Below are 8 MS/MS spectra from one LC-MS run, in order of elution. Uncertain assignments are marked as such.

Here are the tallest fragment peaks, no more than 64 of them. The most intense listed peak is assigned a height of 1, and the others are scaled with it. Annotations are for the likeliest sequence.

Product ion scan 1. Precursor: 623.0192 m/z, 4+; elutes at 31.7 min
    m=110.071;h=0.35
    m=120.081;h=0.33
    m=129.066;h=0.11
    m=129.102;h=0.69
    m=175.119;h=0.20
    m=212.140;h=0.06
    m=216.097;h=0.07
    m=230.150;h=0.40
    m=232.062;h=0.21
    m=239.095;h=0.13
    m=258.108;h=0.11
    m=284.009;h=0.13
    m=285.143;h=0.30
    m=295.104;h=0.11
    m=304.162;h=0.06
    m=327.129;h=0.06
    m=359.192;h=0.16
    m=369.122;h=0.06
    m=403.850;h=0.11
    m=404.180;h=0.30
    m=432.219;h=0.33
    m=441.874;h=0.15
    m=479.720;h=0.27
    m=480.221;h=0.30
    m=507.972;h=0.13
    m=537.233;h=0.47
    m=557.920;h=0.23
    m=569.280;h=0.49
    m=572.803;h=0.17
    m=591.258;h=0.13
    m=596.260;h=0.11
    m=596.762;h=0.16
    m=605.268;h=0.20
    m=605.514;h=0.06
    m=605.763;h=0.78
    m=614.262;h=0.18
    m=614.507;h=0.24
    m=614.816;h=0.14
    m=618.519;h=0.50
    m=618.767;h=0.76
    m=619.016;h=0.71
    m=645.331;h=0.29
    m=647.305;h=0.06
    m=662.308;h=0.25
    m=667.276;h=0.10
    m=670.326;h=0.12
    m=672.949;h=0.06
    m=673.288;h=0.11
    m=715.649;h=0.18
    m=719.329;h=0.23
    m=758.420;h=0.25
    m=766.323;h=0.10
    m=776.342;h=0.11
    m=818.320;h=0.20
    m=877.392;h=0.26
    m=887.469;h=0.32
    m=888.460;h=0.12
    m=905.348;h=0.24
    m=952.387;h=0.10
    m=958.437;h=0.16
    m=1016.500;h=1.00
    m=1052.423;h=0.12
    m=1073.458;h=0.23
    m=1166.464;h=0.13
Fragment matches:
110.071,immonium H
120.081,immonium F
129.066,b2
175.119,y1
216.097,b3
258.108,int. QE
285.143,y4²⁺
304.162,y2
327.129,b4-H2O
404.180,y10³⁺
432.219,y3
441.874,y11³⁺
479.720,y8²⁺
480.221,int. NLHN[Deamidated]
537.233,y9²⁺
557.920,y14³⁺
569.280,y4
596.260,y15³⁺
596.762,y10-H2O²⁺
605.763,y10²⁺
618.519,precursor-H2O⁴⁺
618.767,precursor-NH3⁴⁺
619.016,precursor-NH3⁴⁺+i
662.308,y11²⁺
670.326,y5
672.949,y17³⁺
673.288,y17³⁺+i
715.649,y18³⁺
719.329,y12²⁺
766.323,b14²⁺
818.320,b8
905.348,b9
952.387,b18-NH3²⁺
958.437,y8
1052.423,b10
1073.458,y9
1166.464,b11
Best match: AGSEKDDDSFNLHN[Deamidated]SNSTHQER
Assignment confidence: 99%
Molecular formula: C99H149N33O43
Precursor mass error: -0.4 ppm
Cleavages seen: 17 of 21
Protein's organism: Homo sapiens

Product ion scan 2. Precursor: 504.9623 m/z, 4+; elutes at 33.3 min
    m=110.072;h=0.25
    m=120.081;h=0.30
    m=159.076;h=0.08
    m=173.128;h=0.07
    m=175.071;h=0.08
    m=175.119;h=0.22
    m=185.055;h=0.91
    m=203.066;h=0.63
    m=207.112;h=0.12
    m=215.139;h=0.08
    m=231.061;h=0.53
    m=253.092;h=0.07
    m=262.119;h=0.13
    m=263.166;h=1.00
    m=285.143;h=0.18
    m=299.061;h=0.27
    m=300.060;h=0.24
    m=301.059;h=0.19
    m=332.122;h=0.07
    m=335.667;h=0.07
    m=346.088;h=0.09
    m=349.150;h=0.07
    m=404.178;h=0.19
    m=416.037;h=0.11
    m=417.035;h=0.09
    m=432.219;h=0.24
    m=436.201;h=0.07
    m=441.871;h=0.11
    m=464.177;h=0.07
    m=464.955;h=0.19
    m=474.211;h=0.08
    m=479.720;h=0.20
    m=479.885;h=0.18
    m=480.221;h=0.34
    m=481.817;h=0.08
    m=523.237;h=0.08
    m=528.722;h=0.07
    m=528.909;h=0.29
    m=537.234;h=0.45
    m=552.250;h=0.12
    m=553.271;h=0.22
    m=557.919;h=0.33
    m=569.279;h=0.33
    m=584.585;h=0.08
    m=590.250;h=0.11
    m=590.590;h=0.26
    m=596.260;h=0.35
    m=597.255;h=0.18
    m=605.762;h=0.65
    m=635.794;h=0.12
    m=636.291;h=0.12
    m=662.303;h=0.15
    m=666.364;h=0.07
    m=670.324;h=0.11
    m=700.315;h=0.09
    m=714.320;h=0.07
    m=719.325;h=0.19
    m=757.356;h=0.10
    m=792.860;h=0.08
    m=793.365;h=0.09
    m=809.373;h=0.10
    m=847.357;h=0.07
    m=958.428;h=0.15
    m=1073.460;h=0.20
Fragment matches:
110.072,immonium H
120.081,immonium F
175.119,y1
203.066,a2
231.061,b2
253.092,int. HN[Deamidated]
262.119,int. FN
285.143,y4²⁺
335.667,y5²⁺
346.088,b3
349.150,int. SFN
404.178,y10³⁺
432.219,y3
436.201,y7²⁺
441.871,y11³⁺
464.177,b8-NH3²⁺
479.720,y8²⁺
479.885,y12³⁺
480.221,int. NLHN[Deamidated]
528.722,y9-NH3²⁺
528.909,y13³⁺
537.234,y9²⁺
552.250,y4-NH3
557.919,y14³⁺
569.279,y4
596.260,y15³⁺
597.255,y10-NH3²⁺
605.762,y10²⁺
662.303,y11²⁺
670.324,y5
719.325,y12²⁺
757.356,y6
792.860,y13²⁺
793.365,y13²⁺+i
958.428,y8
1073.460,y9
Best match: DDDSFNLHN[Deamidated]SNSTHQER
Assignment confidence: 99%
Molecular formula: C80H117N27O35
Precursor mass error: -0.2 ppm
Cleavages seen: 14 of 16
Protein's organism: Homo sapiens

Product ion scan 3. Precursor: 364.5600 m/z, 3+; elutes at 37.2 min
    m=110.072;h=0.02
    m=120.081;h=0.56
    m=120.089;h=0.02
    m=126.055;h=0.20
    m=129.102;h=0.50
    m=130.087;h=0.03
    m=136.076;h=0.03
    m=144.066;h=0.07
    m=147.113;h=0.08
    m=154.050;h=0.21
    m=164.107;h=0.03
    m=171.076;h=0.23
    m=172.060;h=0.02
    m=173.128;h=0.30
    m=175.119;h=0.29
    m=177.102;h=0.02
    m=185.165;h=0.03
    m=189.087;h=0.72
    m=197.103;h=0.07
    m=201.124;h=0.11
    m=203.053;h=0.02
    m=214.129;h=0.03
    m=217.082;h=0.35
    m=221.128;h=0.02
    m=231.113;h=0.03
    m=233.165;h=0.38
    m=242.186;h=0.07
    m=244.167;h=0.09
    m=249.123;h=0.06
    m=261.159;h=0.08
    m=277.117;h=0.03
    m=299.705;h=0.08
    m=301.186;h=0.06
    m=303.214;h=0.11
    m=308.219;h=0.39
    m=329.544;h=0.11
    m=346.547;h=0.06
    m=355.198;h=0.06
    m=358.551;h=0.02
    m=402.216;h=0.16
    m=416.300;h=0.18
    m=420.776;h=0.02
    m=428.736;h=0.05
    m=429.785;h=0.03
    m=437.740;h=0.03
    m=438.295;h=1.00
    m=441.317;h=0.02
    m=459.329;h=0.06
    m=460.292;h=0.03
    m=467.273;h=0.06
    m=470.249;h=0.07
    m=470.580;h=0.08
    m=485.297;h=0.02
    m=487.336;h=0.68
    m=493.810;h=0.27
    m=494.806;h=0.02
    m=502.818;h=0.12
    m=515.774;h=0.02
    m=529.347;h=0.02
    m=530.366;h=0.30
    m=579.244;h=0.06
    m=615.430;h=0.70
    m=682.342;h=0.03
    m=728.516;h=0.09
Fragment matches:
120.081,immonium F
175.119,y1
189.087,a2
217.082,b2
233.165,int. FL-CO
242.186,int. LK
249.123,int. EF-CO
261.159,int. FL
277.117,int. EF
299.705,y5-NH3²⁺
303.214,y2
308.219,y5²⁺
358.551,precursor-H2O³⁺
416.300,y3
429.785,y7-NH3²⁺
438.295,y7²⁺
441.317,int. KALK
460.292,int. FLKA
487.336,y4
493.810,y8-H2O²⁺
502.818,y8²⁺
615.430,y5
728.516,y6
Best match: SEFLKALKR
Assignment confidence: 90%
Molecular formula: C50H86N14O13
Precursor mass error: +7.6 ppm
Cleavages seen: 8 of 8
Protein's organism: Homo sapiens

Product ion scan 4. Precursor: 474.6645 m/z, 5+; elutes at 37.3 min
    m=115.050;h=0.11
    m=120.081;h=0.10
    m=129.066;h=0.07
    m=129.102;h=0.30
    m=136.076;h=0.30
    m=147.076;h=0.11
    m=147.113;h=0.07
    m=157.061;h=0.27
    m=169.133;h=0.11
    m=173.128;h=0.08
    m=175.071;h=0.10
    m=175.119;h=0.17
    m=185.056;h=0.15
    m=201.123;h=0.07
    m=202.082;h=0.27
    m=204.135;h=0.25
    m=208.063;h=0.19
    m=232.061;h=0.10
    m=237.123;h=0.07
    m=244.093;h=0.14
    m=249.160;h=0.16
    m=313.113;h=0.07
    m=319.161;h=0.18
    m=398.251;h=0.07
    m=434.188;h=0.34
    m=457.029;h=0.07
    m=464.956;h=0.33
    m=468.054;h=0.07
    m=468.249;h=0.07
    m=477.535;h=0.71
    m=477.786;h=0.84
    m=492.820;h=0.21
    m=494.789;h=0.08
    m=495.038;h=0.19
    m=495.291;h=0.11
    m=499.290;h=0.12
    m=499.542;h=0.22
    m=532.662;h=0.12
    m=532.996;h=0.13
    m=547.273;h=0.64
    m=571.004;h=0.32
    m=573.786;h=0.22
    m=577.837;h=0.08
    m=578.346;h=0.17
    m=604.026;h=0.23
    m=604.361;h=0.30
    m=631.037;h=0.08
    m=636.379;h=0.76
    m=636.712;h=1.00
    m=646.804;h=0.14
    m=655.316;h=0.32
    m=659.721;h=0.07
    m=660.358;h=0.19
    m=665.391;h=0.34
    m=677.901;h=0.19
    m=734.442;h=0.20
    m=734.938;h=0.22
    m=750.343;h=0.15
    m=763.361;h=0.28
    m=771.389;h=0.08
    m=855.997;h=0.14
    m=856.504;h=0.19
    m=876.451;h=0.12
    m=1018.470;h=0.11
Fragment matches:
175.119,y1
185.056,b2-NH3
202.082,b2
492.820,y8²⁺
532.662,y13³⁺
532.996,y13³⁺+i
571.004,y14³⁺
604.026,y15³⁺
604.361,y15³⁺+i
636.379,y16³⁺
636.712,y16³⁺+i
665.391,y17³⁺
677.901,y11²⁺
734.442,y12²⁺
734.938,y12²⁺+i
855.997,y14²⁺
856.504,y14²⁺+i
876.451,b16²⁺
Best match: SNSSSPVDKLNQQPRLTKLTR
Assignment confidence: 99%
Molecular formula: C99H173N33O34
Precursor mass error: +1.6 ppm
Cleavages seen: 11 of 20
Protein's organism: Homo sapiens

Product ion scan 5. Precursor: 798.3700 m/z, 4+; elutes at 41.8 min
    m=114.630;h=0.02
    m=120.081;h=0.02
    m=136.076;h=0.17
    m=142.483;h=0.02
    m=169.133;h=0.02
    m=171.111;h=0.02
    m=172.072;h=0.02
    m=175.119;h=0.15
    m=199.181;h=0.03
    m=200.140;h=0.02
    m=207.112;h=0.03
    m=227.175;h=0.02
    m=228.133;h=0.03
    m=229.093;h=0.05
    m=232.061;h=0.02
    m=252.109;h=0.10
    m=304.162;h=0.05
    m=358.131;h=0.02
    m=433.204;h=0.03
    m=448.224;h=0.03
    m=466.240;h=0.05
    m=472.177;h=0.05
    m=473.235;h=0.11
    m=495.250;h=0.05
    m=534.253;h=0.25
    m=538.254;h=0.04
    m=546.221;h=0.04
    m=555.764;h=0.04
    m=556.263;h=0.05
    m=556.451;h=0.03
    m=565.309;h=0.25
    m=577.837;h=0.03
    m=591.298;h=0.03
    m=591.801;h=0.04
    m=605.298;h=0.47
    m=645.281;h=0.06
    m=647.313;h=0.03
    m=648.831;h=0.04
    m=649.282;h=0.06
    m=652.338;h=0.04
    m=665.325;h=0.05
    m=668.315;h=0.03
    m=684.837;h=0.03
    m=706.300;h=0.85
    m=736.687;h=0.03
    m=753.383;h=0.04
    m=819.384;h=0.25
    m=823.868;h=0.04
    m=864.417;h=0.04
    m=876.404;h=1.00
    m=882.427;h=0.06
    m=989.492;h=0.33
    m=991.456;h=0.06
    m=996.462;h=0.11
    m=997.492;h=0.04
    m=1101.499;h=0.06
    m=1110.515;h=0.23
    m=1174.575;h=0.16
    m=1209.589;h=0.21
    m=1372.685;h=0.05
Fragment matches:
136.076,immonium Y
171.111,int. LG
172.072,int. GN
175.119,y1
228.133,int. GLG
229.093,int. GGN
252.109,b2
304.162,y2
433.204,y3
448.224,b4-H2O
466.240,b4
495.250,y9²⁺
534.253,y4
555.764,b11²⁺
556.263,b11²⁺+i
565.309,b5
605.298,b12²⁺
649.282,y5
652.338,b6
706.300,y6
753.383,b7
819.384,y7
823.868,y16²⁺
864.417,b8-H2O
876.404,y8
882.427,b8
989.492,y9
996.462,b10
1101.499,b22²⁺
1110.515,b11
1174.575,y11
1209.589,b12
Best match: NHTLVSTEGGNVYATGGN[Deamidated]NEGQLGLGDTEER
Assignment confidence: 55%
Also possible: NHTLVSTEGGNVYATGGNN[Deamidated]EGQLGLGDTEER, 40%
Protein's organism: Homo sapiens

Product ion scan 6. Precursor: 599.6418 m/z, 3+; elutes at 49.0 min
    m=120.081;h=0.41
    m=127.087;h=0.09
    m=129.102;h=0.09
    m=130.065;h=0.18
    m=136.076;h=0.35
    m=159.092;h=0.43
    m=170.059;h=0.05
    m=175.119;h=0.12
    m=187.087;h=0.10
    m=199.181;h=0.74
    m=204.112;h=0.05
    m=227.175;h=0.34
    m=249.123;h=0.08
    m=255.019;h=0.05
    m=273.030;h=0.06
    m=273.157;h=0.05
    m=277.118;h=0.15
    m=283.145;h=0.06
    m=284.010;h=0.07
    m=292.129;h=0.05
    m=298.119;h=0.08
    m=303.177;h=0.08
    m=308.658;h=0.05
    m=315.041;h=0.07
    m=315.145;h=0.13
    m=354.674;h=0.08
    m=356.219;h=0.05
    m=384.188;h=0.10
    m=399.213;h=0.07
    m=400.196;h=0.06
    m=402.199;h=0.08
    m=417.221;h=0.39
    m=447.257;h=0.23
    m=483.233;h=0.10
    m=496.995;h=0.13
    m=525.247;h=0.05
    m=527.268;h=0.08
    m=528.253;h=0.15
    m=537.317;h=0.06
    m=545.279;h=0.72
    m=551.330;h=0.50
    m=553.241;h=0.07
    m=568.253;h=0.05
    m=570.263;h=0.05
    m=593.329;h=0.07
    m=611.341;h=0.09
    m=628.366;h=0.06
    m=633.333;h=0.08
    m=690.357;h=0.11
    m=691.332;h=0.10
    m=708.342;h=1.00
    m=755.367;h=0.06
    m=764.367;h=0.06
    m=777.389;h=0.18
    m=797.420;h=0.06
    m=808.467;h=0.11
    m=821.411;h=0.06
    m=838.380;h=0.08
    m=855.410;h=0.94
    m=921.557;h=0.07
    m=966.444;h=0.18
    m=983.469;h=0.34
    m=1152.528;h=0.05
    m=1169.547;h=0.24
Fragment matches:
120.081,immonium F
129.102,a1
136.076,immonium Y
159.092,immonium W
175.119,y1
292.129,int. YQ
303.177,y2
315.145,int. WQ
354.674,y5²⁺
399.213,b6-NH3²⁺
400.196,y3-NH3
417.221,y3
527.268,y4-H2O
528.253,y4-NH3
545.279,y4
553.241,int. FYQN
611.341,b5-NH3
628.366,b5
691.332,y10-NH3²⁺
708.342,y5
755.367,y11-H2O²⁺
764.367,y11²⁺
797.420,b6-NH3
838.380,y6-NH3
855.410,y6
966.444,y7-NH3
983.469,y7
1152.528,y8-NH3
1169.547,y8
Best match: [Carbamyl]-LLETKWQFYQNQR
Assignment confidence: 75%
Also possible: LLETK[Carbamyl]WQFYQNQR, 20%
Protein's organism: Homo sapiens

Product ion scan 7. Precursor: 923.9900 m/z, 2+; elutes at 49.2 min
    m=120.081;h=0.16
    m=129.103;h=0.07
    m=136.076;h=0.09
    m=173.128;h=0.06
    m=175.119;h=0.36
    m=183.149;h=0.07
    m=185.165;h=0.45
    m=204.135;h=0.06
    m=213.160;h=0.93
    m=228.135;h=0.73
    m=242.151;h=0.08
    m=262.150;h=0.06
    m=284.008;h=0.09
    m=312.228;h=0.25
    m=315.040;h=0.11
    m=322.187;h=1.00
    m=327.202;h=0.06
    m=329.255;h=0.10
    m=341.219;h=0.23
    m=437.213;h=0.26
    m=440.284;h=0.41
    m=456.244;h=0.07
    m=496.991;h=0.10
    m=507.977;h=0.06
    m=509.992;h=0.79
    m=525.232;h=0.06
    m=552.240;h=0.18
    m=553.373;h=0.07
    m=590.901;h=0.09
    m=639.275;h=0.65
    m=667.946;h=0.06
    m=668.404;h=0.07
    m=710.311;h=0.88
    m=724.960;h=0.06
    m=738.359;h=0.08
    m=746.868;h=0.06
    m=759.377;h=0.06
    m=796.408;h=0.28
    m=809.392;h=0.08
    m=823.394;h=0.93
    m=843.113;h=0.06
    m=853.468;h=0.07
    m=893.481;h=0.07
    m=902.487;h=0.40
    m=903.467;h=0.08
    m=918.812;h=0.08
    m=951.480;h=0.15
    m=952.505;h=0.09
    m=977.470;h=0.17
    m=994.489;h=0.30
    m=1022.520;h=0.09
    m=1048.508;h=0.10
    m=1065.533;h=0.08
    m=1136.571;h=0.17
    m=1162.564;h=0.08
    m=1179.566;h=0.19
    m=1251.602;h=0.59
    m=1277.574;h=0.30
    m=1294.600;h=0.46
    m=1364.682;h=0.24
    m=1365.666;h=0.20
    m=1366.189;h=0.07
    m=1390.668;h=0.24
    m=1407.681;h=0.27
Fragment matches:
120.081,immonium F
175.119,y1
185.165,a2
213.160,b2
228.135,int. VQ
242.151,int. QI
312.228,b3
322.187,y2
327.202,int. VVQ
341.219,int. VQI
437.213,y3
440.284,b4
456.244,int. VQID
552.240,y4
553.373,b5
639.275,y5
668.404,b6
710.311,y6
759.377,y13-H2O²⁺
809.392,y14-NH3²⁺
823.394,y7
853.468,b8
977.470,y8-NH3
994.489,y8
1048.508,y9-NH3
1065.533,y9
1179.566,y10
1277.574,y11-NH3
1294.600,y11
1390.668,y12-NH3
1407.681,y12
Best match: LVVQIDNAK[Carbamyl]LASDDFR
Assignment confidence: 99%
Molecular formula: C80H131N23O27
Precursor mass error: +3.8 ppm
Cleavages seen: 14 of 15
Protein's organism: Homo sapiens

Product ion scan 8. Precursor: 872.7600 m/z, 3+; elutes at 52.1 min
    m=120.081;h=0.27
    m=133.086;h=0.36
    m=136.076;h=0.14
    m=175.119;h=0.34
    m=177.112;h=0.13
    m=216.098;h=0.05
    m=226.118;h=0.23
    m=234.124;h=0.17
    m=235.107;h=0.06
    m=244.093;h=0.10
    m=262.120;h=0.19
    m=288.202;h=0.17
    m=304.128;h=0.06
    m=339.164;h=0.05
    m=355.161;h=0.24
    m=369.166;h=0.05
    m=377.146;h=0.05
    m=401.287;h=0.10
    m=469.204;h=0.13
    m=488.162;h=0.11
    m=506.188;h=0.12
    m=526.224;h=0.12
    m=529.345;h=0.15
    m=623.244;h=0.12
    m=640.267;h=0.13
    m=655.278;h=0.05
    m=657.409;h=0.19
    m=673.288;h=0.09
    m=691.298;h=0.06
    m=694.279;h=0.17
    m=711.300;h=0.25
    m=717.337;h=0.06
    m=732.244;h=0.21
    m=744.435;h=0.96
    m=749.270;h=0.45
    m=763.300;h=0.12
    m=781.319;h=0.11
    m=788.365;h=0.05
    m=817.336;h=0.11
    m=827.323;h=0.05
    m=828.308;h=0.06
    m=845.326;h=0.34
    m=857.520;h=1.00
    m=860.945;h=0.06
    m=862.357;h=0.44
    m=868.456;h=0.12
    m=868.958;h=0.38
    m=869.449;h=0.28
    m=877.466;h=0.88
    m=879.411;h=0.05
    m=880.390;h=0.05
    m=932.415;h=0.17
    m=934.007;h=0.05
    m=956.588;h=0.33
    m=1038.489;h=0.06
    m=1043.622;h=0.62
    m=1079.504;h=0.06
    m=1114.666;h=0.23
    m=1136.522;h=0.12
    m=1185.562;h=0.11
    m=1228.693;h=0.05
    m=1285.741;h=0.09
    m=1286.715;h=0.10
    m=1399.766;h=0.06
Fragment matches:
120.081,immonium F
175.119,y1
216.098,int. SQ
226.118,int. PQ
234.124,a2
244.093,int. EN
262.120,b2
288.202,y2
355.161,int. PQE
377.146,b3
401.287,y3
469.204,int. PQEN
488.162,int. DENE
506.188,b4
526.224,int. PQENG
529.345,y4
640.267,int. PQENGN
657.409,y5
732.244,b6-NH3
744.435,y6
749.270,b6
845.326,b7-NH3
857.520,y7
862.357,b7
868.456,y16-H2O²⁺
868.958,y16-NH3²⁺
877.466,y16²⁺
934.007,y17²⁺
956.588,y8
1043.622,y9
1114.666,y10
1228.693,y11
1399.766,y13
Best match: NFDENEIPQENGNASVISQQIIR as its M+1 isotope
Assignment confidence: 90%
Molecular formula: C110H175N33O41
Cleavages seen: 17 of 22
Protein's organism: Homo sapiens

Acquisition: The sample is from Homo sapiens. The peptides result from digestion with trypsin. MS2 fragmentation method: HCD.